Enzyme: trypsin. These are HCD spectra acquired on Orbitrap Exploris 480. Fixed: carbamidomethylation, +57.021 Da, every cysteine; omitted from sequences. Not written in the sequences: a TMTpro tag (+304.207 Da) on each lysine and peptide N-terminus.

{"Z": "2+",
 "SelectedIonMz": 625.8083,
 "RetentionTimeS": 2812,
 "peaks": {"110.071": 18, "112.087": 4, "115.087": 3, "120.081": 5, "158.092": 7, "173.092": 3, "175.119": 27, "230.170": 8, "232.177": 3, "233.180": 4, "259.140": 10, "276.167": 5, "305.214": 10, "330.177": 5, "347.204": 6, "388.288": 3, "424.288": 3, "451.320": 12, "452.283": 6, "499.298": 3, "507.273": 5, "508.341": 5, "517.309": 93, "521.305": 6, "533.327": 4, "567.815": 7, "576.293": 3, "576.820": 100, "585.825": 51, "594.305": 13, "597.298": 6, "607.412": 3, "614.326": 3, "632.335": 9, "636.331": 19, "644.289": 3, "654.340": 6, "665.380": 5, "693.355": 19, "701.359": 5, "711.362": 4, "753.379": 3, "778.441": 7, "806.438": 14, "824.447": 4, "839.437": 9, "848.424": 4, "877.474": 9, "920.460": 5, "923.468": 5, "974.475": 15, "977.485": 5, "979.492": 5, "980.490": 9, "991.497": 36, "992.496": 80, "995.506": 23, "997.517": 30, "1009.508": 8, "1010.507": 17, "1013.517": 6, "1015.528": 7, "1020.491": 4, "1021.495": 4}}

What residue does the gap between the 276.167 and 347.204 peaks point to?
The gap equals 71.037 and corresponds to alanine (A), which has a residue mass of 71.037.

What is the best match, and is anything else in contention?
FS[Phospho]DGLATR
Probability: 99%
Alternative assignments: n/a

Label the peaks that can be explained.
576.820 -> prec-H3PO4++, 517.309 -> y5+, 175.119 -> y1+, 693.355 -> b4-H3PO4+, 636.331 -> b3-H3PO4+, 806.438 -> b5-H3PO4+, 259.140 -> y2-NH3+, 305.214 -> cleaved tag, 632.335 -> y6+, 877.474 -> b6-H3PO4+, 158.092 -> y1-NH3+, 452.283 -> b1+, 521.305 -> b2-H3PO4+, 347.204 -> y3+, 701.359 -> y7-H3PO4+, 120.081 -> Imm-F, 330.177 -> y3-NH3+, 276.167 -> y2+, 112.087 -> Imm-R-NH3, 614.326 -> y6-H2O+, 424.288 -> a1+, 499.298 -> y5-H2O+, 173.092 -> int AT

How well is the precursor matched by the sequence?
The calculated m/z equals 625.8087; accordingly, the error equals -0.6 ppm.

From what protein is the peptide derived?
Pleckstrin homology-like domain family B member 1 (PHLDB1, Q86UU1), residues 429 to 436.